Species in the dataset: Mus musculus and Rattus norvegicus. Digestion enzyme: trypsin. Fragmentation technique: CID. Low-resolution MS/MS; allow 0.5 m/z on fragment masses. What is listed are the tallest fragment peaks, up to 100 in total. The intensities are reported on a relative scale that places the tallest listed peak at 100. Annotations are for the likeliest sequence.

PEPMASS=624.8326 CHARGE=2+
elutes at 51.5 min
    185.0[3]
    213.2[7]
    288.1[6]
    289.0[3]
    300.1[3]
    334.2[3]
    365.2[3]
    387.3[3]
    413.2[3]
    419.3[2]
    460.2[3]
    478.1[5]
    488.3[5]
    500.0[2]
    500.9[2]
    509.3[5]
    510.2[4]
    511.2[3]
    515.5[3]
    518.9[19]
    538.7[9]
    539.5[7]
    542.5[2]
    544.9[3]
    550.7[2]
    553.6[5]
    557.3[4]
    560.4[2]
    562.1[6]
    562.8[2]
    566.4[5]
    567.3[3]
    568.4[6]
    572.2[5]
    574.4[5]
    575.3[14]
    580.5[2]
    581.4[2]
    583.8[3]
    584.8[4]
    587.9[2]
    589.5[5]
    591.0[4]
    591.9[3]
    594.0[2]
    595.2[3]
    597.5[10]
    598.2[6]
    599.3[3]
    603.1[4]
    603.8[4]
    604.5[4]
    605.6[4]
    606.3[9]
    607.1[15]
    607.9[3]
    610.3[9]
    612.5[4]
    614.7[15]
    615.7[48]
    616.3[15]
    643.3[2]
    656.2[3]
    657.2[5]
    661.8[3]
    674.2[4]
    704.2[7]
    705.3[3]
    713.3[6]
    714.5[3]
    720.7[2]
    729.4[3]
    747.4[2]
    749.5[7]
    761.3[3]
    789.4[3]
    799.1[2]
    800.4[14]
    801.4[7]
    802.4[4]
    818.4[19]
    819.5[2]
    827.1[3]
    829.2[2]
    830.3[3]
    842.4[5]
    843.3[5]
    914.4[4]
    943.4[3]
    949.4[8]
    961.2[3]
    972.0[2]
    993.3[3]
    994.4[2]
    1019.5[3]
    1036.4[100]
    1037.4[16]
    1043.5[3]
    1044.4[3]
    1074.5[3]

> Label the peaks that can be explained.
  213.2 b2
  288.1 y2
  300.1 b3
  413.2 b4-H2O
  488.3 y4
  518.9 y9++
  557.3 y5-H2O
  575.3 y5
  615.7 p-H2O++
  674.2 b6
  761.3 b7
  800.4 y7-H2O
  818.4 y7
  819.5 y7 iso1
  943.4 b9-H2O
  949.4 y8
  1036.4 y9
  1037.4 y9 iso1
  1074.5 b10

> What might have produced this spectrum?
IVSMNESTVLR
Estimated probability: 99%
Also possible: -

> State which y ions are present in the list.
y2, y4, y5, y7, y8 and y9.

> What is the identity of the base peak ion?
At m/z 1036.4 the ion is y9, which denotes the last 9 residues (SMNESTVLR), charge 1+.